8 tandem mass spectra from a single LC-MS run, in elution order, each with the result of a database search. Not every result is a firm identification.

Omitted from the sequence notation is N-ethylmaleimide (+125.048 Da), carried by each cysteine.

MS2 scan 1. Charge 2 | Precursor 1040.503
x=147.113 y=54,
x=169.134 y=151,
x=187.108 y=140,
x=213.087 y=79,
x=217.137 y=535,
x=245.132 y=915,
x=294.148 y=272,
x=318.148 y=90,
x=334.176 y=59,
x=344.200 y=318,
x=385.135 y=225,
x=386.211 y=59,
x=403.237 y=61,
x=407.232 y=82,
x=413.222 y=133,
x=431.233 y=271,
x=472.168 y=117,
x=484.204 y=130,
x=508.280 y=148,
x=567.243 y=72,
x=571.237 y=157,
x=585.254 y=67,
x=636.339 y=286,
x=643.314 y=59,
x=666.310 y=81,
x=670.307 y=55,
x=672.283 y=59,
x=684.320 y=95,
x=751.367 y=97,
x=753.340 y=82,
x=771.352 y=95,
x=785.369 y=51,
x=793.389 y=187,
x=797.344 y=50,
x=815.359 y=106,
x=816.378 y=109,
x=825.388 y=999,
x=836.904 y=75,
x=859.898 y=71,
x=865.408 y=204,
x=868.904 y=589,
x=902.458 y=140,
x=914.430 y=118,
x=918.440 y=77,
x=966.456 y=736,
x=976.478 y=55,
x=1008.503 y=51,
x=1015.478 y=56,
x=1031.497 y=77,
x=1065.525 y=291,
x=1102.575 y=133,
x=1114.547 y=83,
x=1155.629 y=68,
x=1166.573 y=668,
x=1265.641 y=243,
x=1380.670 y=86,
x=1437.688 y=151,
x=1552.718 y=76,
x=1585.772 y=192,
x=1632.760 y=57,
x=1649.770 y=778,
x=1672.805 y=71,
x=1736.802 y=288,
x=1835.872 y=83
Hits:
1. IMVSPDGDVTVTNDGATIM(ox)K	99%
Formula: C86H146N22O33S2; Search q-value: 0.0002; Precursor neutral mass: 2078.991 Da
Explained peaks:
ion	m/z
y1	147.113
y2	294.148
y3	407.232
y4	508.280
y6	636.339
y7	751.367
y8	865.408
y9	966.456
y10	1065.525
y11	1166.573
y12	1265.641
y13	1380.670
y14	1437.688
y15	1552.718
y16	1649.770
y16++	825.388
y17	1736.802
y17++	868.904
y18	1835.872
y18++	918.440
b2	245.132
b3	344.200
b4	431.233
b6	643.314
b8	815.359
b9	914.430
b10	1015.478
b11	1114.547
y9-CH4SO	902.458
y11-CH4SO	1102.575
y16-CH4SO	1585.772
y16-CH4SO++	793.389
y16-H2O++	816.378
y17-CH4SO	1672.805
y17-CH4SO++	836.904
y17-H2O++	859.898
b4-H2O	413.222
b8-H2O	797.344
a2	217.137
a4	403.237
precursor-CH4SO++	1008.503
precursor-H2O++	1031.497
internal VS	187.108
internal PD	213.087
internal MVS	318.148
internal PDGD	385.135
internal PDGDV	484.204
internal PDGDVT	585.254

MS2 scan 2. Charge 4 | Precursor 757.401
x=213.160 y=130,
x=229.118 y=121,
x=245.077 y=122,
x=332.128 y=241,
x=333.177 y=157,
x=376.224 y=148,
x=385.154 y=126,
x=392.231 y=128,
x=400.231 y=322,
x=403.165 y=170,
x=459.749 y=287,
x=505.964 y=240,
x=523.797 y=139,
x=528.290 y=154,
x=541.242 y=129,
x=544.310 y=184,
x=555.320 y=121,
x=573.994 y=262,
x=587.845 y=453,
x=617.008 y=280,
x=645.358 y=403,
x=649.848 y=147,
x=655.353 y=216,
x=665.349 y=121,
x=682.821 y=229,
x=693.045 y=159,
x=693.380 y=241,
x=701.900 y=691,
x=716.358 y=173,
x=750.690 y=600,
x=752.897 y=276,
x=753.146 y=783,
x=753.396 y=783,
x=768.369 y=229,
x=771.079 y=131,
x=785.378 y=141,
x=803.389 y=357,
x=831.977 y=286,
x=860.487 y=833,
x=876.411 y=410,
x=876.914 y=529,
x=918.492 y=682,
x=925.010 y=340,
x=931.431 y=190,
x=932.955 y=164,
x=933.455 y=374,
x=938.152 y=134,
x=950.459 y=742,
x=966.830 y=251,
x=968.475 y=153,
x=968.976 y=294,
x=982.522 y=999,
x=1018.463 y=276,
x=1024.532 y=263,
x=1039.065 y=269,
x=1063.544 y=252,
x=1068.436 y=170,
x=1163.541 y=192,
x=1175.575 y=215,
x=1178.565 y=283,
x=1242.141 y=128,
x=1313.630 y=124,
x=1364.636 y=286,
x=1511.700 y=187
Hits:
1. KSGGTLGDSFLDEGFLLDKKPGVHQPQR	99%
Formula: C134H212N38O42; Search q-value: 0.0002; Precursor neutral mass: 3025.575 Da
Explained peaks:
ion	m/z
y3	400.231
y4	528.290
y5	665.349
y5++	333.177
y8	918.492
y8++	459.749
y9++	523.797
y10++	587.845
y10+++	392.231
y11++	645.358
y12++	701.900
y13+++	505.964
y14++	831.977
y15++	860.487
y15+++	573.994
y16++	925.010
y16+++	617.008
y17++	982.522
y17+++	655.353
y18++	1039.065
y18+++	693.045
y20+++	771.079
y22++	1242.141
y27+++	966.830
b6	544.310
b8	716.358
b9	803.389
b10	950.459
b11	1063.544
b12	1178.565
b14	1364.636
b14++	682.821
b15	1511.700
y12-NH3++	693.380
b9-H2O	785.378
precursor-H2O++++	752.897
precursor-NH3++++	753.146
internal LD	229.118
internal DE	245.077
precursor-NH3++++ M+1	753.396

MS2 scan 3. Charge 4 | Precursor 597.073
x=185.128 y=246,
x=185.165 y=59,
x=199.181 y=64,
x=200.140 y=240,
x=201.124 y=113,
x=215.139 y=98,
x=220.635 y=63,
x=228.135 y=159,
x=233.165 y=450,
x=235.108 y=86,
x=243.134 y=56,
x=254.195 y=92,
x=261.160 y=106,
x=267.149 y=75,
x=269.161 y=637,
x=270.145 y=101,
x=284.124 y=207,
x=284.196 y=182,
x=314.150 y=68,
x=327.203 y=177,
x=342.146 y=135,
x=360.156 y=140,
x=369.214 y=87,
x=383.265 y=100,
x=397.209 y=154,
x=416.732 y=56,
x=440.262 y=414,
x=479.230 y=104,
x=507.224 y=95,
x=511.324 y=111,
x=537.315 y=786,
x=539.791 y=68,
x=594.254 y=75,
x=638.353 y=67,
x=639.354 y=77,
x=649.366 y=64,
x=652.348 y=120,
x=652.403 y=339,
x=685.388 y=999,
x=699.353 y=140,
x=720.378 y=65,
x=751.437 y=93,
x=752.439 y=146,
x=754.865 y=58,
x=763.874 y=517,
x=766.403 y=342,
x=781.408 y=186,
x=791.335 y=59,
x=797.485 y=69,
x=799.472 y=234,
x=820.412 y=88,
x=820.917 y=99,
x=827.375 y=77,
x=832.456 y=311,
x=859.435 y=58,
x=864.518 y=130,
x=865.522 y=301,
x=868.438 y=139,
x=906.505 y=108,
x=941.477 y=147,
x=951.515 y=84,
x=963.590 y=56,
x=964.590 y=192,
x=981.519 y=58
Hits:
1. AM(ox)TKDNNLLGKFELSGIPPAPR	60%
Precursor neutral mass: 2384.263 Da
Explained peaks:
ion	m/z
y4	440.262
y4++	220.635
y5	537.315
y5++	269.161
b7	791.335
b16++	868.438
b16-H2O++	859.435

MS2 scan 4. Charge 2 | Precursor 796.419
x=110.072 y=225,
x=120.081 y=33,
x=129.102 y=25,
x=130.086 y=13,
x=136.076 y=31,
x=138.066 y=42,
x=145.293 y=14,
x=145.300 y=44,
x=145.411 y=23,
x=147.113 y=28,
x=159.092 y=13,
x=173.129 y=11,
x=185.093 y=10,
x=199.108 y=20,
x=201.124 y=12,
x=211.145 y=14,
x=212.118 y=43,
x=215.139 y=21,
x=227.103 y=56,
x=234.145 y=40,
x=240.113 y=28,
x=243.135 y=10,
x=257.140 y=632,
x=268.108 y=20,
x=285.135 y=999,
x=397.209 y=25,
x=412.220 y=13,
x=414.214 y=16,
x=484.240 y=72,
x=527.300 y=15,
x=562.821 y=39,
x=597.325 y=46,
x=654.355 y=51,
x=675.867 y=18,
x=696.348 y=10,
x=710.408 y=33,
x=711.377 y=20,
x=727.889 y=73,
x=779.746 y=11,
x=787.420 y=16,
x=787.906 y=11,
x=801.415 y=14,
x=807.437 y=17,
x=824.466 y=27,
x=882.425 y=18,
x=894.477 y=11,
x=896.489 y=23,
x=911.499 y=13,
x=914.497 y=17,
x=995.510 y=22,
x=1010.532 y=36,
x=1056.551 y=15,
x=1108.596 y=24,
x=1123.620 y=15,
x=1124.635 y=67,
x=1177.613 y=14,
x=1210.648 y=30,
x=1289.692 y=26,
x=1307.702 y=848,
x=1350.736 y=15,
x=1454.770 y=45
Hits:
1. HFPSINWLISYSK	99%
Formula: C77H110N18O19; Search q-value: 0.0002; Precursor neutral mass: 1590.823 Da
Explained peaks:
ion	m/z
y1	147.113
y2	234.145
y3	397.209
y4	484.240
y5	597.325
y6	710.408
y7	896.489
y8	1010.532
y9	1123.620
y10	1210.648
y11	1307.702
y11++	654.355
y12	1454.770
y12++	727.889
b2	285.135
b6	696.348
b7	882.425
b8	995.510
b9	1108.596
y1-H2O	129.102
y1-NH3	130.086
y11-H2O	1289.692
b10-H2O	1177.613
a2	257.140
precursor-H2O++	787.420
precursor-NH3++	787.906
internal SI-CO	173.129
internal PS	185.093
internal SI	201.124
internal PSIN	412.220
internal INW	414.214
internal INWL	527.300
immonium H	110.072
immonium F	120.081
immonium Y	136.076
immonium W	159.092

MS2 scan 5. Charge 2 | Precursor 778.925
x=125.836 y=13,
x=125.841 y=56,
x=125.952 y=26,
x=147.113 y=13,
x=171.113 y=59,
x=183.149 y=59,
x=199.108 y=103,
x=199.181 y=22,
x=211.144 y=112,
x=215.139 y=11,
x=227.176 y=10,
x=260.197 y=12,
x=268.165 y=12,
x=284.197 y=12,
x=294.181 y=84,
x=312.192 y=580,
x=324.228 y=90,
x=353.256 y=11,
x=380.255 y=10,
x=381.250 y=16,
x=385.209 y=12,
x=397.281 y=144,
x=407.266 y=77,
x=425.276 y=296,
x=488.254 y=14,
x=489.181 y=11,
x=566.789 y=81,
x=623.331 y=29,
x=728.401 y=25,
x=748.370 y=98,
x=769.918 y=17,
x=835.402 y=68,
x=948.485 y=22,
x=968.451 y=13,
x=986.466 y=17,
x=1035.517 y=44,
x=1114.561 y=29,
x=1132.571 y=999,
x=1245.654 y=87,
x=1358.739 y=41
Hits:
1. TPLLPSLSPYCLK	99%
Formula: C73H117N15O20S; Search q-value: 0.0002; Precursor neutral mass: 1555.835 Da
Explained peaks:
ion	m/z
y1	147.113
y2	260.197
y3	488.254
y5	748.370
y6	835.402
y7	948.485
y8	1035.517
y9	1132.571
y9++	566.789
y10	1245.654
y10++	623.331
y11	1358.739
y12++	728.401
b2	199.108
b3	312.192
b4	425.276
y9-H2O	1114.561
b3-H2O	294.181
b4-H2O	407.266
a2	171.113
a3	284.197
a4	397.281
precursor-H2O++	769.918
internal PL-CO	183.149
internal LL-CO	199.181
internal PL	211.144
internal LL	227.176
internal PLL	324.228
internal PSLS	385.209
internal PYC	489.181

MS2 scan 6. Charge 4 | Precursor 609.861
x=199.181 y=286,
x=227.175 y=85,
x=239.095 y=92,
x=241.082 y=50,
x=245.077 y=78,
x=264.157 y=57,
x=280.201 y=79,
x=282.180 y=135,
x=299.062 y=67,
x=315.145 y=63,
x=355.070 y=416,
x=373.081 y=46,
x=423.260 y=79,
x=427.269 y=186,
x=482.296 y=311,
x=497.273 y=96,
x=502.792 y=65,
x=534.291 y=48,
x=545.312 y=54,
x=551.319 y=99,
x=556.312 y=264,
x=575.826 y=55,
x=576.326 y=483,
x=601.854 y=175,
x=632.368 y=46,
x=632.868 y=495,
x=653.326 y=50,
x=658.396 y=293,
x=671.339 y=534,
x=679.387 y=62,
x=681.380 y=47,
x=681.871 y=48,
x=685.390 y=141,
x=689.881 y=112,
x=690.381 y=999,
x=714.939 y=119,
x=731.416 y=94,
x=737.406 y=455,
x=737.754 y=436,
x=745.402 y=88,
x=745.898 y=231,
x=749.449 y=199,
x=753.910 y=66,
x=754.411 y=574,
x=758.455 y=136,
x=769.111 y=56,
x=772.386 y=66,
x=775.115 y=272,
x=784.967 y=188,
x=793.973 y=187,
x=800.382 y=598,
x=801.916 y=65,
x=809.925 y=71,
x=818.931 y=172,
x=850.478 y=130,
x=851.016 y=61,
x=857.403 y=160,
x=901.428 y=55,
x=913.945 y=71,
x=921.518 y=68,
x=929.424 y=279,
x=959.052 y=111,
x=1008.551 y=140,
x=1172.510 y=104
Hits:
1. LLGVHTQTRPVIISALWQYIK	99%
Formula: C115H186N30O28; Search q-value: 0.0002; Precursor neutral mass: 2435.415 Da
Explained peaks:
ion	m/z
y3	423.260
y4	551.319
y7	921.518
y8	1008.551
y16++	959.052
y17+++	685.390
y20+++	775.115
b2	227.175
b8	850.478
b11++	601.854
b12++	658.396
b13++	714.939
b14++	758.455
b15++	793.973
y4-NH3	534.291
b7-H2O	731.416
b14-H2O++	749.449
b15-H2O++	784.967
a2	199.181

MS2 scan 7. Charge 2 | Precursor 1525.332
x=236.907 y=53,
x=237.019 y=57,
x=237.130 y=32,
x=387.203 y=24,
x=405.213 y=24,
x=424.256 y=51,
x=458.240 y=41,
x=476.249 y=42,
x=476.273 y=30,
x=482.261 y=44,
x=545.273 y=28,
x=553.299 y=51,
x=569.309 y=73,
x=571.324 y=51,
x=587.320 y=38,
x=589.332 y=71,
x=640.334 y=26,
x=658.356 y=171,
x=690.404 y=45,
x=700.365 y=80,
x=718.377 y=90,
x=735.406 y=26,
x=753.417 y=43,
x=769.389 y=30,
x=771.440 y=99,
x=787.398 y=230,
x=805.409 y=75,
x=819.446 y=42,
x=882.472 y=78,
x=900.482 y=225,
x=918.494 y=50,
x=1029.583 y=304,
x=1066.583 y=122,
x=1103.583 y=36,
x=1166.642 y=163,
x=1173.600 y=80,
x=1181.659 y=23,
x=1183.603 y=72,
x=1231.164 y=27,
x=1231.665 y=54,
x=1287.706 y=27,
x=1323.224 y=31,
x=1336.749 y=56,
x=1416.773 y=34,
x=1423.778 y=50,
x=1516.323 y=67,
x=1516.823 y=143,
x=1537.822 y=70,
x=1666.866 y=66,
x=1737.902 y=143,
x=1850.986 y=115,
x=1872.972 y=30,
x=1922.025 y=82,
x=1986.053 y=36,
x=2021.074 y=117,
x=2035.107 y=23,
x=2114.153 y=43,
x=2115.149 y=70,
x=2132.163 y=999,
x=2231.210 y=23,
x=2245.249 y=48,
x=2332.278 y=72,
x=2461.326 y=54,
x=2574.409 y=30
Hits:
1. AFSVALESIPLALAENSGLHPIETLSELK	99%
Formula: C138H225N33O44; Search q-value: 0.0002; Precursor neutral mass: 3048.649 Da
Explained peaks:
ion	m/z
y4	476.273
y6	690.404
y7	819.446
y9	1029.583
y10	1166.642
y12	1336.749
y13	1423.778
y14	1537.822
y15	1666.866
y16	1737.902
y17	1850.986
y18	1922.025
y19	2035.107
y20	2132.163
y20++	1066.583
y21	2245.249
y22	2332.278
y25++	1323.224
b4	405.213
b5	476.249
b6	589.332
b7	718.377
b8	805.409
b9	918.494
b20	2021.074
b22	2231.210
b24++	1231.164
b25++	1287.706
y20-H2O	2114.153
y20-NH3	2115.149
b4-H2O	387.203
b5-H2O	458.240
b6-H2O	571.324
b7-H2O	700.365
b8-H2O	787.398
b9-H2O	900.482
b12-H2O	1181.659
precursor-H2O++	1516.323
precursor-NH3++	1516.823
b24++ M+1	1231.665

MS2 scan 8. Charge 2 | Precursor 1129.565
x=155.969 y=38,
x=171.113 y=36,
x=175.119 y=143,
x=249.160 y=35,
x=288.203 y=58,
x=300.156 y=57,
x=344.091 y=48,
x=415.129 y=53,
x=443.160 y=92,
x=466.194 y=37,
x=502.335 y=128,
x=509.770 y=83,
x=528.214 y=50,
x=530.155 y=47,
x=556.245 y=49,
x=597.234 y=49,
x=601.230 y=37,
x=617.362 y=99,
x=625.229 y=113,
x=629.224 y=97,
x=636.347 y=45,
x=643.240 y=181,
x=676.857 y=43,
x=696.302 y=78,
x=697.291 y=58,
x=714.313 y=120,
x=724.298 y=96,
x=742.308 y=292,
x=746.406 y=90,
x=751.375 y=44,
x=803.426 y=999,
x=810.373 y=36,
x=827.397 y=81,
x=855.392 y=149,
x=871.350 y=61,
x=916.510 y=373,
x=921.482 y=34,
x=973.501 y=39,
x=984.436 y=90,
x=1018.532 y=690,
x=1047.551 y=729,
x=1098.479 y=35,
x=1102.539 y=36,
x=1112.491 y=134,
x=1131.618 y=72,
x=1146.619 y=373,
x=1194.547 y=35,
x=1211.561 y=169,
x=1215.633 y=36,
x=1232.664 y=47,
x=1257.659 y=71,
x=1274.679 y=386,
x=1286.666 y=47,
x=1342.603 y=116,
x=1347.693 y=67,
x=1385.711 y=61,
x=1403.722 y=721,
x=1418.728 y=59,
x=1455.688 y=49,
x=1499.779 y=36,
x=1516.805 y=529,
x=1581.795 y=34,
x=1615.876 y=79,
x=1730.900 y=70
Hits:
1. LGECDVIEQVMIGEDTLLR	99%
Formula: C96H160N24O34S2; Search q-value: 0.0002; Precursor neutral mass: 2257.115 Da
Explained peaks:
ion	m/z
y1	175.119
y2	288.203
y4	502.335
y5	617.362
y6	746.406
y7	803.426
y8	916.510
y9	1047.551
y10	1146.619
y11	1274.679
y12	1403.722
y13	1516.805
y14	1615.876
y15	1730.900
b2	171.113
b3	300.156
b4	528.214
b5	643.240
b6	742.308
b7	855.392
b8	984.436
b9	1112.491
b10	1211.561
b11	1342.603
b12	1455.688
y11-NH3	1257.659
y12-H2O	1385.711
y13-NH3	1499.779
b5-H2O	625.229
b6-H2O	724.298
a6	714.313
a7	827.397
internal CD	344.091
internal GEC	415.129
internal CDV	443.160
internal GECD	530.155
internal CDVI	556.245

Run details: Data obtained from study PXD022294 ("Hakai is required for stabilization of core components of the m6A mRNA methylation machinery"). This one is from Drosophila melanogaster. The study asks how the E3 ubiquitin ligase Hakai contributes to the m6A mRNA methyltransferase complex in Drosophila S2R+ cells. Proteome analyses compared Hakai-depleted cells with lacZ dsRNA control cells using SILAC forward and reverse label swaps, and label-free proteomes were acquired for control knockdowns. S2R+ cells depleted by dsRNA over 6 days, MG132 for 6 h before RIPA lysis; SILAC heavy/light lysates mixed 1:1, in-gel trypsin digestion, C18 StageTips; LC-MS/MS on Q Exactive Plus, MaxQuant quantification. Protease for the digest: trypsin. Fragmentation was carried out by HCD, with Q Exactive Plus as the instrument.